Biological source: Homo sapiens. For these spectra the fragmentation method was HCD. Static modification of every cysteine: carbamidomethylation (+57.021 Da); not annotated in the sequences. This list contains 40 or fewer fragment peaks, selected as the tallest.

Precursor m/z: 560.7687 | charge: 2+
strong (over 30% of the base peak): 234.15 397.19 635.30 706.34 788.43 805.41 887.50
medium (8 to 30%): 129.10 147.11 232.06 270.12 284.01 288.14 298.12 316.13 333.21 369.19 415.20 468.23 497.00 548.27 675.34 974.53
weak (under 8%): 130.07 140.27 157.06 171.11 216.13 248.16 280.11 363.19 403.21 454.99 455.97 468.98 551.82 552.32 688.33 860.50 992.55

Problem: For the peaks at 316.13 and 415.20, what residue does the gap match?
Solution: The residue mass of valine (V) is 99.07, which matches the gap of 99.07.

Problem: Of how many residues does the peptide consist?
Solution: Its length is 10 residues.

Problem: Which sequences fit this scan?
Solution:
#1 EWVASGQDTK: 99%

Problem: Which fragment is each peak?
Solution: y7+ (706.34); y6+ (635.30); y8+ (805.41); b3-H2O+ (397.19); b2-H2O+ (298.12); y5+ (548.27); b2+ (316.13); a2+ (288.14); y1+ (147.11); b4-H2O+ (468.23); y1-H2O+ (129.10); b3+ (415.20); y2+ (248.16); y7-H2O+ (688.33); y8++ (403.21); y3+ (363.19); int(VA) (171.11)